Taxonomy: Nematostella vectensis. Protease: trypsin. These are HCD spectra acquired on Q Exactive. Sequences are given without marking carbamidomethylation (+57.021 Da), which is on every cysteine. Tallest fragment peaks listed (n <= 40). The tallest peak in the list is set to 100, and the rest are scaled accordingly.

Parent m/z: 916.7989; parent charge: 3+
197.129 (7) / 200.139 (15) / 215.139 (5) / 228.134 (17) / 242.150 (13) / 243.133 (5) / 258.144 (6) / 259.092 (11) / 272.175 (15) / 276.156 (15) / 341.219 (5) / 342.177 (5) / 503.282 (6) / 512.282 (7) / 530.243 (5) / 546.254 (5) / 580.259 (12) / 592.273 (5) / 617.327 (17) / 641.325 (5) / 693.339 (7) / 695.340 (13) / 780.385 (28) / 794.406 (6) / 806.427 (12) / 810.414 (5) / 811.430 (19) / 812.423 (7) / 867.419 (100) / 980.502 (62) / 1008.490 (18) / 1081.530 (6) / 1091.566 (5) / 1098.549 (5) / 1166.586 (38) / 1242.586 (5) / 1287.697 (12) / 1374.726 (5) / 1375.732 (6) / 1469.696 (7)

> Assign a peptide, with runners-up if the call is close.
NLNGLEAVADTLEELWISYNNIEK (99%)

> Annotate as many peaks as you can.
[(276.16, "y2"), (503.28, "y4"), (617.33, "y5"), (780.39, "y6"), (867.42, "y7"), (980.50, "y8"), (1166.59, "y9"), (228.13, "b2"), (342.18, "b3"), (512.28, "b5"), (641.33, "b6"), (811.43, "b8"), (1098.55, "b11"), (258.14, "y2-H2O"), (695.34, "b7-NH3"), (794.41, "b8-NH3"), (200.14, "a2"), (197.13, "internal TL-H2O"), (215.14, "internal TL"), (242.15, "internal AVA"), (243.13, "internal LE"), (259.09, "internal EE")]

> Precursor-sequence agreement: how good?
The computed m/z is 916.7957; the error is therefore +3.4 ppm.

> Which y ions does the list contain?
y2, y4, y5, y6, y7, y8 and y9.

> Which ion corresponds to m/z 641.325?
The ion b6 gives the peak at m/z 641.325; it corresponds to the first 6 residues (NLNGLE), charge 1+.